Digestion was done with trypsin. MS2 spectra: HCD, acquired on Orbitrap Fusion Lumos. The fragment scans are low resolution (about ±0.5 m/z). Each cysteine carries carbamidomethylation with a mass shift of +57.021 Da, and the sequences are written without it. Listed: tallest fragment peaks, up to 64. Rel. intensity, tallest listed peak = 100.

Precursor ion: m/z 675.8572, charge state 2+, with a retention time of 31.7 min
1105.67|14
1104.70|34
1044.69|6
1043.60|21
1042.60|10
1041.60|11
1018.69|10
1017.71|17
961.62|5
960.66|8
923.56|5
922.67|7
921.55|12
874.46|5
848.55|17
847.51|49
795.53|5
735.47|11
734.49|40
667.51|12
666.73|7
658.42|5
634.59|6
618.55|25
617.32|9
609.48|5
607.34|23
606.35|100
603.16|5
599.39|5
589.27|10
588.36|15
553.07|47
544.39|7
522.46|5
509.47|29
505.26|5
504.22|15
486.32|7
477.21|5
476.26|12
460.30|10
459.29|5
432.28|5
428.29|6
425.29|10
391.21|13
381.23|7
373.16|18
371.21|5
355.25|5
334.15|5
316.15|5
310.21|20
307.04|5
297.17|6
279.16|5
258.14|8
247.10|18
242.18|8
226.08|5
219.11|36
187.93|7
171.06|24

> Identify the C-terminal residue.
K (lysine).

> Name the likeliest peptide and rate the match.
DMSGLLKPGAAYK
Probability: 0.99

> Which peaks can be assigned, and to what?
310.21 [y2] | 381.23 [y3] | 606.35 [y6] | 734.49 [y7] | 847.51 [y8] | 960.66 [y9] | 1017.71 [y10] | 1104.70 [y11] | 553.07 [y11^2] | 618.55 [y12^2] | 247.10 [b2] | 334.15 [b3] | 391.21 [b4] | 504.22 [b5] | 617.32 [b6] | 1041.60 [b11] | 588.36 [y6-18] | 316.15 [b3-18] | 373.16 [b4-18] | 486.32 [b5-18] | 599.39 [b6-18] | 219.11 [a2] | 476.26 [a5] | 509.47 [y5 or y10^2] | 505.26 [b5 iso1] | 607.34 [y6 iso1] | 735.47 [y7 iso1] | 848.55 [y8 iso1] | 961.62 [y9 iso1] | 1018.69 [y10 iso1] | 1105.67 [y11 iso1]

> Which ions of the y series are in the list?
y2, y3, y6, y7, y8, y9, y10, y11 and y12.

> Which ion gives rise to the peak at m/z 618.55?
The m/z 618.55 peak is y12^2, meaning the last 12 residues (MSGLLKPGAAYK), charge 2+.